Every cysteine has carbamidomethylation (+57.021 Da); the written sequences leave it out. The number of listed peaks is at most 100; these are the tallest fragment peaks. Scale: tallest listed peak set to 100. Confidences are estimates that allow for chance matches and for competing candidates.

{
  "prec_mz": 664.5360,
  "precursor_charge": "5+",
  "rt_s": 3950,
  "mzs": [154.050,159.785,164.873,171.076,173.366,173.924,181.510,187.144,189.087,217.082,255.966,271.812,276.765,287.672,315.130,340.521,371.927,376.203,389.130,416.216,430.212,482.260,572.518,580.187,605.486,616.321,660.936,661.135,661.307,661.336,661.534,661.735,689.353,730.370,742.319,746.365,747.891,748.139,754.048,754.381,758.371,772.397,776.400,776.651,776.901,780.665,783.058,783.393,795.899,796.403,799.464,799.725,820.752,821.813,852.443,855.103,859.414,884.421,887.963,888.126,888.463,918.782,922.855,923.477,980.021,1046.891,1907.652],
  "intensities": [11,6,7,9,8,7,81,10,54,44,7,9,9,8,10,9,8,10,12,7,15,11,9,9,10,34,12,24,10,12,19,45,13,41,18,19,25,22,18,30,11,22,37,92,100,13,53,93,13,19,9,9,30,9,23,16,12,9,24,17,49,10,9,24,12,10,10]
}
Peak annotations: 482.260 -> y4, 884.421 -> y8, 746.365 -> y14++, 795.899 -> y15++ +V, 852.443 -> y16++ +L, 887.963 -> y17++ +A, 923.477 -> y18++ +A, 980.021 -> y19++ +L, 730.370 -> y21+++ +DD, 754.048 -> y22+++ +A, 783.058 -> y23+++ +S, 820.752 -> y24+++ +L, 217.082 -> b2 +SE, 758.371 -> b7, 859.414 -> b8 +T, 430.212 -> b8++, 189.087 -> a2, 660.936 -> precursor-H2O^5, 661.135 -> precursor-NH3^5, 315.130 -> internal ENA, 389.130 -> internal SADD, 661.336 -> precursor-NH3^5 isotope, 661.534 -> precursor-NH3^5 2nd isotope, 661.735 -> precursor-NH3^5 3rd isotope, 754.381 -> y22+++ isotope, 783.393 -> y23+++ isotope, 796.403 -> y15++ isotope, 888.463 -> y17++ isotope
Sequence: SENAEKVTLSADDLAALVDKGVHAAMEATFSK [highly likely, 90%]
Monoisotopic mass: 3317.6449 Da
Explained intensity: 51%
Cleavages seen: 14 of 31
Protein's organism: Chlamydomonas reinhardtii
Order not fixed by the main ion series: S1-E2, N3-V7, D19-A24, A25-A28, T29-K32

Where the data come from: Sampled organism(s): Chlamydomonas reinhardtii. Conditions of this sample: strain: CC-4422 (dhc1b-3, mt+); genotype: dhc1b-3 temperature-sensitive dynein-2 heavy chain mutant; material: cilia; treatment: 34 °C for 10 hours, in situ DSSO cross-linking; medium: Tris-acetate-phosphate (TAP); extract: DSSO cross-linked peptides, size exclusion chromatography fraction; fraction: SEC A4. Protein cleavage by trypsin. Measured on Orbitrap Eclipse.